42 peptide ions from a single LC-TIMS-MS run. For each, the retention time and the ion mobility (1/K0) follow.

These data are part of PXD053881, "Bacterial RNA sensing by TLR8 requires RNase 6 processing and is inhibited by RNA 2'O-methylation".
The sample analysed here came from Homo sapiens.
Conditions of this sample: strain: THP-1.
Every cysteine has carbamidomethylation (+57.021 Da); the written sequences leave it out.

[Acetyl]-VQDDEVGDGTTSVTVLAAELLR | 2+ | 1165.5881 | 93.2 min | 1.275
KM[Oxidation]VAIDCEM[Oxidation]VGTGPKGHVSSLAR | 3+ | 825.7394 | 82.9 min | 0.974
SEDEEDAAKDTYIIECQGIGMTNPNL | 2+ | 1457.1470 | 76.8 min | 1.417
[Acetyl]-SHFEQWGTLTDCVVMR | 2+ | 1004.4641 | 76.0 min | 1.153
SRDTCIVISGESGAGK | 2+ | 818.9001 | 18.0 min | 1.026
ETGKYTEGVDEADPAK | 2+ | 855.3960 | 16.6 min | 1.049
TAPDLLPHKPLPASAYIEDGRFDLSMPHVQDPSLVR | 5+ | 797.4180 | 77.8 min | 0.980
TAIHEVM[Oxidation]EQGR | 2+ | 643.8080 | 7.9 min | 0.924
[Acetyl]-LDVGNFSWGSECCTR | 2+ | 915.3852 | 76.4 min | 1.102
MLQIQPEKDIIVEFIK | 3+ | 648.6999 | 83.4 min | 0.890
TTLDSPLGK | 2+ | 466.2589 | 26.1 min | 0.822
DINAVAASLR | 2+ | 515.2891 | 49.1 min | 0.880
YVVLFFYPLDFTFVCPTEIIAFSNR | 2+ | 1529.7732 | 95.3 min | 1.475
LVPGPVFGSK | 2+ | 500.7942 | 41.2 min | 0.823
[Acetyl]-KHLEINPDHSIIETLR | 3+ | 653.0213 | 53.5 min | 0.882
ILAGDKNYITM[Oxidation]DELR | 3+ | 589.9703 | 43.7 min | 0.822
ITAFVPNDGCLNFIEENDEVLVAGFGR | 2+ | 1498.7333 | 90.8 min | 1.437
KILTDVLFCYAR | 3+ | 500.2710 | 70.4 min | 0.798
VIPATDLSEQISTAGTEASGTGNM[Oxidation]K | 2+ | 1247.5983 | 61.0 min | 1.269
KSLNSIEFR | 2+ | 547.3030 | 21.9 min | 0.899
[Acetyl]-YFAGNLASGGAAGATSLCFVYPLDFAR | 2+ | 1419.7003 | 95.1 min | 1.352
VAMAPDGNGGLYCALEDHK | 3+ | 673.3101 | 59.3 min | 0.862
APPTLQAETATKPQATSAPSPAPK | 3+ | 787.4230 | 30.4 min | 0.935
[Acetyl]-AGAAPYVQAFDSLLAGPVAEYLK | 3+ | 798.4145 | 95.3 min | 0.934
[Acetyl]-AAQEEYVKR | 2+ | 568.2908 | 7.9 min | 0.897
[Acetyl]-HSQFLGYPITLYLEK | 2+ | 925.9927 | 85.2 min | 1.137
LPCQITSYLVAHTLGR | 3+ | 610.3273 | 75.6 min | 0.880
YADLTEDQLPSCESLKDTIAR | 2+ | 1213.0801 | 65.5 min | 1.312
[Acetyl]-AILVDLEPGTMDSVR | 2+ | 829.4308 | 80.3 min | 1.056
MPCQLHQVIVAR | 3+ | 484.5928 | 33.7 min | 0.854
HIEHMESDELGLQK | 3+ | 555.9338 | 22.5 min | 0.849
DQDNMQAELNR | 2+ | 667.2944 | 22.6 min | 0.929
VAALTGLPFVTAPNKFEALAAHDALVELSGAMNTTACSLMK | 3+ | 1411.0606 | 95.1 min | 1.401
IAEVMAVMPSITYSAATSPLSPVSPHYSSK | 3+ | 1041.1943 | 83.1 min | 1.205
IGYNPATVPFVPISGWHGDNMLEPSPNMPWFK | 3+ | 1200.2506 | 90.2 min | 1.111
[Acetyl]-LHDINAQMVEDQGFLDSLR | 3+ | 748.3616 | 83.7 min | 0.907
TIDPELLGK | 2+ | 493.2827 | 42.6 min | 0.839
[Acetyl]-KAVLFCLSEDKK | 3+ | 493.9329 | 41.0 min | 0.805
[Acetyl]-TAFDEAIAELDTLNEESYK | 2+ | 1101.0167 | 89.7 min | 1.196
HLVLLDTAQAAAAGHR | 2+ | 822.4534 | 45.8 min | 1.140
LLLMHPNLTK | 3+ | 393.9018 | 41.7 min | 0.771
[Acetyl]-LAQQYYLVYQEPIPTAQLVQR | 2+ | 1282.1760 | 84.8 min | 1.336